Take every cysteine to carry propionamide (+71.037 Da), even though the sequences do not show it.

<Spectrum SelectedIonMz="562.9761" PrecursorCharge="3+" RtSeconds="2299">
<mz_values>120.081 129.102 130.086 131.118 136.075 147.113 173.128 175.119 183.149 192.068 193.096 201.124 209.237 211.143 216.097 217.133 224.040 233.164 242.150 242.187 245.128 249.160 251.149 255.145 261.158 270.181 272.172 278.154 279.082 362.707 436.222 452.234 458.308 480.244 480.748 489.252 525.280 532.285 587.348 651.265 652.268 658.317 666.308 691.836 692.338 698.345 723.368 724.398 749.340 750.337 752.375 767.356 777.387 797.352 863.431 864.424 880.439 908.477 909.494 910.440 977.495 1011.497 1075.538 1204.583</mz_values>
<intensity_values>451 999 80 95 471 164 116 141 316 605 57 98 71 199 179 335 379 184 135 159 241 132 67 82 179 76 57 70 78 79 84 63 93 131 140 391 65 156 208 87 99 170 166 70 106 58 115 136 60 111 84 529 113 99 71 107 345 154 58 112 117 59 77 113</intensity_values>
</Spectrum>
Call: no reliable match
Observed mass: 1685.906 Da

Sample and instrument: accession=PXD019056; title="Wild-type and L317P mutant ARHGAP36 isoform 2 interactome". Sample: Mus musculus. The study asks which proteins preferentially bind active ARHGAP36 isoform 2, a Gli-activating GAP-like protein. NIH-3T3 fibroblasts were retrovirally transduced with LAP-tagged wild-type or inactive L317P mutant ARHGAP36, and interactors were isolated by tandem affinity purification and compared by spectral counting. Recorded for this sample: strain: NIH-3T3; material: fibroblast cells; treatment: retroviral transduction of ARHGAP36-LAP; time: 24 hours after transduction; medium: DMEM with 10% calf serum; extract: LAP tandem affinity purification (anti-GFP and S-protein beads), on-bead digest. For digestion, trypsin was used.